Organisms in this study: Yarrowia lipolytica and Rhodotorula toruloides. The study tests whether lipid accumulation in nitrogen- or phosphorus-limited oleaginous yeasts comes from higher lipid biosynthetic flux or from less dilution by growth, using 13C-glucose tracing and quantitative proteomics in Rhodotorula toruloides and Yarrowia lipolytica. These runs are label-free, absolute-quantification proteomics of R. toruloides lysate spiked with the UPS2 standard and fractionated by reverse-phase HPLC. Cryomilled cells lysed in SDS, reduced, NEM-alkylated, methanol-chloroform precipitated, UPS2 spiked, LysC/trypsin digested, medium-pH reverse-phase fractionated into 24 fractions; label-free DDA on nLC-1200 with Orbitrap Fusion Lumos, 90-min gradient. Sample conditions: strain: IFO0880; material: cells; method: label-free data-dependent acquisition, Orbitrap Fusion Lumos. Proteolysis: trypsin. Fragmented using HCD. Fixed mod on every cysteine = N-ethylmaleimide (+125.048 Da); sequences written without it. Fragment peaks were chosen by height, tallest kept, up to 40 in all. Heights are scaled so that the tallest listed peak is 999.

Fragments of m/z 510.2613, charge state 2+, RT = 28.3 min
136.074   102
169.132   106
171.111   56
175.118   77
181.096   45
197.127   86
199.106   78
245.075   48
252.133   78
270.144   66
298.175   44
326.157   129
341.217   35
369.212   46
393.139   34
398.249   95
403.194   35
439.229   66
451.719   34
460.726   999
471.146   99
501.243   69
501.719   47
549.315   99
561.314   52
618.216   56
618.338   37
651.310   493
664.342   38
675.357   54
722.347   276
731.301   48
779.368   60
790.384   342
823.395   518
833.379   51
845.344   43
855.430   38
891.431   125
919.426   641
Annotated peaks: 175.118 is y1 +R; 439.229 is y3 +TY; 651.310 is y5 +PD; 326.157 is y5^2+; 722.347 is y6 +A; 823.395 is y7 +T; 460.726 is y8^2+ +P; 197.127 is b2 +VP; 298.175 is b3 +T; 369.212 is b4 +A; 403.194 is y7-H2O^2+; 451.719 is y8-H2O^2+; 169.132 is a2; 341.217 is a4; 171.111 is int. PT-CO; 181.096 is int. PT-H2O; 199.106 is int. PT; 252.133 is int. PTA-H2O; 270.144 is int. PTA; 136.074 is immonium Y
Candidate: VPTAPDTYR (99%)
Modified residues: none
Elemental formula: C45H70N12O15
Calculated mass: 1018.5084 Da
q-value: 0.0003
Precursor neutral mass: 1018.508 Da